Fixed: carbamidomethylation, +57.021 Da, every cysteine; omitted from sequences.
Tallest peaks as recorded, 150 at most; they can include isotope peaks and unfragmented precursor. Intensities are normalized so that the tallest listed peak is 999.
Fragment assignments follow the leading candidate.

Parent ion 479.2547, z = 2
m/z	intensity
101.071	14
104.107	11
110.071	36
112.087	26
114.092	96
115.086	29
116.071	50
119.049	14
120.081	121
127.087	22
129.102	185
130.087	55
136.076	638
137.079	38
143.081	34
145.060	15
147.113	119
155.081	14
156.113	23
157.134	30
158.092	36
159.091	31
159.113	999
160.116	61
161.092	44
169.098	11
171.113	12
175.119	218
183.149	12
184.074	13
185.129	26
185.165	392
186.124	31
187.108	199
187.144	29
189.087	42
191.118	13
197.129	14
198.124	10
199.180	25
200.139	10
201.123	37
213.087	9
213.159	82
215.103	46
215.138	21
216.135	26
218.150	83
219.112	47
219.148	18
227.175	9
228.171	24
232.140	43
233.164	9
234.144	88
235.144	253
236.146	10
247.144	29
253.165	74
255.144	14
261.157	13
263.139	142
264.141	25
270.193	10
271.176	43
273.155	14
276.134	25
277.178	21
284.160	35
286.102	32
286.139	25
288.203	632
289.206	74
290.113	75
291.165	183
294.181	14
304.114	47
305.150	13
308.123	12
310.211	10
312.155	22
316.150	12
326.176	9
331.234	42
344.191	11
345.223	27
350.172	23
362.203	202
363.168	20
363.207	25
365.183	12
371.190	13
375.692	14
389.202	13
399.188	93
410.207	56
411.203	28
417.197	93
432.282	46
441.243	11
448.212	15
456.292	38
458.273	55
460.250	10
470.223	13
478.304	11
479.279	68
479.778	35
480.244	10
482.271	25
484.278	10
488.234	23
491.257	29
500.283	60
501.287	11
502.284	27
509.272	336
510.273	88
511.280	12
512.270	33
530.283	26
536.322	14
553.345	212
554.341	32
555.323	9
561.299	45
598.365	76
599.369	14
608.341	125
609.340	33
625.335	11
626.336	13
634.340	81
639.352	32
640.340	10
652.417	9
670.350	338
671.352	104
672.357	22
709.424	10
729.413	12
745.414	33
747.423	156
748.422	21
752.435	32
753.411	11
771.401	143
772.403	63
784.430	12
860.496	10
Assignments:
  147.113 y1 +K
  234.144 y2 +S
  291.165 y3 +G
  362.203 y4 +A
  509.272 y5 +F
  255.144 y5 2+
  608.341 y6 +V
  771.401 y7 +Y
  187.108 b2 +SV
  350.172 b3 +Y
  129.102 y1-H2O
  130.087 y1-NH3
  216.135 y2-H2O
  273.155 y3-H2O
  344.191 y4-H2O
  491.257 y5-H2O
  169.098 b2-H2O
  159.113 a2
  276.134 internal-FAG
  363.168 internal-FAGS
  410.207 internal-YVF
  120.081 immonium F
  136.076 immonium Y
  137.079 immonium Y isotope
  160.116 a2 isotope
  363.207 y4 isotope
  510.273 y5 isotope
  511.280 y5 2nd isotope
  609.340 y6 isotope
  772.403 y7 isotope
Best hit: SVYVFAGSK
Match probability: 99%
Modified residues: none
Molecular formula: C45H68N10O13
Precursor mass error: -2.0 ppm
Matched intensity: 41%
Bond coverage: 7 of 8
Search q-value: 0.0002
Species: Neurospora crassa
Residues whose order the peaks leave open: S1-V2

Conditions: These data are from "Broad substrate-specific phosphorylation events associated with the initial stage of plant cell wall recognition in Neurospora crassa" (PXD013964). The sample derives from Neurospora crassa. Digestion: trypsin. Measurements were performed with Q Exactive as the instrument.